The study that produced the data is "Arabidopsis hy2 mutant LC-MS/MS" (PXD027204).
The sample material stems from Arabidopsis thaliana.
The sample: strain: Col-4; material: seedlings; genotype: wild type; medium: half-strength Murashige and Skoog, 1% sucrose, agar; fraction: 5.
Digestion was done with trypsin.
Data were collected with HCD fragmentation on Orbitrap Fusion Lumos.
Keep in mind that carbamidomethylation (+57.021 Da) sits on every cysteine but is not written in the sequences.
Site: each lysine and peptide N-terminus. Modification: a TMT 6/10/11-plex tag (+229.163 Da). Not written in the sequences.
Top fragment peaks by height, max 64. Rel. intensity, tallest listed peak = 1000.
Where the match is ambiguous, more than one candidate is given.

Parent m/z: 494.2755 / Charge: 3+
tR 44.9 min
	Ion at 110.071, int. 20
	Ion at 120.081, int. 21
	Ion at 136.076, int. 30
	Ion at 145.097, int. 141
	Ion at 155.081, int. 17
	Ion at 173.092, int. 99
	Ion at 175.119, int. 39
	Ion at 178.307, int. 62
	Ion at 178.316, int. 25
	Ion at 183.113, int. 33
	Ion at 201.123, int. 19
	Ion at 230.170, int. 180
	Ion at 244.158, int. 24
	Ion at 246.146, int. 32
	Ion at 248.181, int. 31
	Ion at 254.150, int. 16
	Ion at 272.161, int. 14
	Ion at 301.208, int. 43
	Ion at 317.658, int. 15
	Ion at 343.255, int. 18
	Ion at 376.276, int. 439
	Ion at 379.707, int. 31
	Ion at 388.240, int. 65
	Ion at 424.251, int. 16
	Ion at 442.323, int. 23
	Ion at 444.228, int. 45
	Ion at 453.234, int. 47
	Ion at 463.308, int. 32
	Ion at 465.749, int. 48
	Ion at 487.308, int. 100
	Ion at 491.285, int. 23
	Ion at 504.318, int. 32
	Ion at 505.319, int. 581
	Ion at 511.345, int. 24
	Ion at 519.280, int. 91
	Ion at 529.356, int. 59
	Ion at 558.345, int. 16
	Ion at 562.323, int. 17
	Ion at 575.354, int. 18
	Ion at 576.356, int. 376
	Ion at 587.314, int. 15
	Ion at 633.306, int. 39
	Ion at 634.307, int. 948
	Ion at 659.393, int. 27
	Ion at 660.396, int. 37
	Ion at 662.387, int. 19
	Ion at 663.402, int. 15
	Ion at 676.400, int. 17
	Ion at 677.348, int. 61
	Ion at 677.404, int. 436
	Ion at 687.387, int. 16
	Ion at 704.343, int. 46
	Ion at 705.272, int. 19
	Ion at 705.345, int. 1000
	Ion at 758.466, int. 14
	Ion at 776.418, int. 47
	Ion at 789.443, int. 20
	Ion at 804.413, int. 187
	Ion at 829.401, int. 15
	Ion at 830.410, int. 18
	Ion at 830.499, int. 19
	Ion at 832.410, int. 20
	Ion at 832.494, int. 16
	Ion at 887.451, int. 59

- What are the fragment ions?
  y1+ 376.276
y2+ 505.319
y3+ 576.356
y4+ 677.404
b1+ 301.208
b2+ 388.240
b3+ 519.280
b4+ 634.307
b5+ 705.345
b6+ 804.413
y2-H2O+ 487.308
y2-H2O++ 244.158
y3-H2O+ 558.345
y4-H2O+ 659.393
y5-H2O+ 758.466
b7-H2O+ 887.451
a3+ 491.285
a5+ 677.348
a6+ 776.418
internal-TA-CO 145.097
internal-TA-H2O 155.081
internal-TA 173.092
internal-VT-H2O 183.113
internal-VT 201.123
internal-AVT-H2O 254.150
internal-AVT 272.161
tag ion 230.170

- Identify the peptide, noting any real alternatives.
  ASMDAVTAEK
Assignment confidence: 99%

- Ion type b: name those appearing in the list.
  b1, b2, b3, b4, b5 and b6.